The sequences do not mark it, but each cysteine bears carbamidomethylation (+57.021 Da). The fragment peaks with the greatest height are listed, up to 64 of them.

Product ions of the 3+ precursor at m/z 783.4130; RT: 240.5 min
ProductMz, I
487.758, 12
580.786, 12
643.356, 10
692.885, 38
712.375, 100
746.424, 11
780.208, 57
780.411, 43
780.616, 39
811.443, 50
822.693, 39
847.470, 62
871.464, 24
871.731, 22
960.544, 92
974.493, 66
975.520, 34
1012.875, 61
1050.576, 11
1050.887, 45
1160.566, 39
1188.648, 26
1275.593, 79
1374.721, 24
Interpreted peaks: 712.375 = y5, 811.443 = y6 +V, 974.493 = y7 +Y, 487.758 = y7²⁺, 1160.566 = y9 +GE, 580.786 = y9²⁺, 1275.593 = y10 +D, 746.424 = b6, 847.470 = b7 +T, 960.544 = b8 +L, 1188.648 = b10 +LD, 1374.721 = b12 +GE
Candidate sequences:
#1 YRLLAETLLDGEYVFDRFK, 90%
Modified residues: none; Formula: C110H166N26O31; Theoretical neutral mass: 2347.2212 Da; Precursor error: -1.7 ppm; Explained intensity: 58%; Bond coverage: 8 of 18; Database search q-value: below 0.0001; Taxon: Pseudomonas putida; Precursor neutral mass: 2347.217 Da; Stretches of unproven order: Y1-E6, G11-E12, F15-K19

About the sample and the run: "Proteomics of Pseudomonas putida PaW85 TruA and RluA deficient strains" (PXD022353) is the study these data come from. The sample material stems from Pseudomonas putida KT2440. Experimental condition: strain: PaW85 (KT2440 isogenic); material: whole cells; genotype: truA deletion; medium: M9 glucose + casamino acids; time: mid-log phase. Enzymatic digestion was performed using trypsin. MS/MS acquired on LTQ Orbitrap XL.